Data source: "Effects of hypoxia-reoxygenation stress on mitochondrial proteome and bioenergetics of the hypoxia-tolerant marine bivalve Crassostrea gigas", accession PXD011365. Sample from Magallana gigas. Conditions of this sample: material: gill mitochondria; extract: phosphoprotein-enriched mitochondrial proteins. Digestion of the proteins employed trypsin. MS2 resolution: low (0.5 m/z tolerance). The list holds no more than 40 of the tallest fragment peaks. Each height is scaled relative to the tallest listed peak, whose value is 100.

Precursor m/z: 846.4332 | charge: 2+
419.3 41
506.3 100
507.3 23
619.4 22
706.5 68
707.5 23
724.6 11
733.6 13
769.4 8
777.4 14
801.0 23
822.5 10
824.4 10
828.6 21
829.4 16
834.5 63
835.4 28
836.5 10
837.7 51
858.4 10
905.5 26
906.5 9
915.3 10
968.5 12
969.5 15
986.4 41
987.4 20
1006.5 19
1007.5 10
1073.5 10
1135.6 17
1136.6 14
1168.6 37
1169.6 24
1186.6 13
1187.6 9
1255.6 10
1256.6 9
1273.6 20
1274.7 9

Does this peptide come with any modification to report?
The answer is no.

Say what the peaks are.
- 419.3: y(3) +PFR
- 506.3: y(4) +S
- 619.4: y(5) +I
- 706.5: y(6) +S
- 777.4: y(7) +A
- 834.5: y(8) +G
- 905.5: y(9) +A
- 1006.5: y(10) +T
- 1135.6: y(11) +E
- 733.6: y(14)(2+) +NSE
- 858.4: b(8)
- 986.4: b(10) +GA
- 1073.5: b(11) +S
- 1186.6: b(12) +I
- 1273.6: b(13) +S
- 769.4: b(7)-H2O
- 968.5: b(10)-H2O
- 969.5: b(10)-NH3
- 1168.6: b(12)-H2O
- 1255.6: b(13)-H2O
- 837.7: precursor-H2O(2+)
- 507.3: y(4)+i
- 707.5: y(6)+i
- 835.4: y(8)+i
- 906.5: y(9)+i
- 987.4: b(10)+i
- 1007.5: y(10)+i
- 1136.6: y(11)+i
- 1169.6: b(12)-H2O+i
- 1187.6: b(12)+i
- 1274.7: b(13)+i

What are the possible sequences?
  LINSEETAGASISPFR (99%)

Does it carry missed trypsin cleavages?
Zero missed sites.